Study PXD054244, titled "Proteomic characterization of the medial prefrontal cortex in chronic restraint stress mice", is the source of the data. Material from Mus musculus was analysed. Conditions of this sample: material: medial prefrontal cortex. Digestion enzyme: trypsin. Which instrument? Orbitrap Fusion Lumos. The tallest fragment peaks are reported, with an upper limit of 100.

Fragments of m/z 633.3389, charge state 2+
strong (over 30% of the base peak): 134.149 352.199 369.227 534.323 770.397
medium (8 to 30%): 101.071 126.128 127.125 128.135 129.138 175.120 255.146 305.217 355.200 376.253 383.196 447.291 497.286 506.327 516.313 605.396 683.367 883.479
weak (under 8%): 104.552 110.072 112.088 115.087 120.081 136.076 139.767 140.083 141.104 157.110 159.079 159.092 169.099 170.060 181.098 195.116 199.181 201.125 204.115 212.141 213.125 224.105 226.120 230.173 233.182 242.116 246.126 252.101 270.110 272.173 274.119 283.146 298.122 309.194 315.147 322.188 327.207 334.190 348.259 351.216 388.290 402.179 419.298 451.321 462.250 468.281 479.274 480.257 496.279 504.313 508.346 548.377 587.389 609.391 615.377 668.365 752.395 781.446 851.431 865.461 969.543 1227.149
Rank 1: Q(-nh3)SALISWQPPR
Confidence: 70%
Could also be: none
Peak labels:
* 101.071 = immonium Q
* 112.088 = immonium R-NH3
* 157.110 = y1-H2O+
* 159.092 = immonium W
* 175.120 = y1+
* 242.116 = a3+
* 252.101 = b3-H2O+
* 255.146 = y2-NH3+
* 270.110 = b3+
* 272.173 = y2+
* 351.216 = y3-H2O+
* 352.199 = y3-NH3+
* 355.200 = a4+
* 369.227 = y3+
* 383.196 = b4+
* 402.179 = SWQ internal
* 468.281 = a5+
* 479.274 = y4-H2O+
* 480.257 = y4-NH3+
* 496.279 = b5+
* 497.286 = y4+
* 683.367 = y5+
* 752.395 = y6-H2O+
* 770.397 = y6+
* 883.479 = y7+